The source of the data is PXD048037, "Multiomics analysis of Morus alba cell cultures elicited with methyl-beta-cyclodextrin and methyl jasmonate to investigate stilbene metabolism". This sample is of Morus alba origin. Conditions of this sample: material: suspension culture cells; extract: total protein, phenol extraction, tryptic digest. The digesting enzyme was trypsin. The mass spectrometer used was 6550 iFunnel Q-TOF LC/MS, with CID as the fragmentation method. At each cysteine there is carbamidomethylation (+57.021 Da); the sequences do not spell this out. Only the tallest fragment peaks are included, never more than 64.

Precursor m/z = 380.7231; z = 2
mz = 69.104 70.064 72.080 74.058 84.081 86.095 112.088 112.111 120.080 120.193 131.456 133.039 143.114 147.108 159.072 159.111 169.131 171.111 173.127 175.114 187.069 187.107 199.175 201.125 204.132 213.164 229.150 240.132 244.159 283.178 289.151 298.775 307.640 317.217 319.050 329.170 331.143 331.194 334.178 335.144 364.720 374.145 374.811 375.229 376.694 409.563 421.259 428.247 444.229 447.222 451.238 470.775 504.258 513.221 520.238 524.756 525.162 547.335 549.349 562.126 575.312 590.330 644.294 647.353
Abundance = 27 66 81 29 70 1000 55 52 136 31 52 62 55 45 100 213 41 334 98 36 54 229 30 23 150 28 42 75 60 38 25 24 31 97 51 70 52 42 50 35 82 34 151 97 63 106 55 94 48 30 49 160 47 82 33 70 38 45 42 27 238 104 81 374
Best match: IGCLIGK (45%); alternatively IGCIIGK (45%)
Peak assignments, assuming the first:
L/I immonium	86.095
y6	647.353
b2	171.111
y2-NH3	187.107
y2	204.132
y5	590.330
y3	317.217
K-NH3 immonium	84.081
b3	331.143
b4	444.229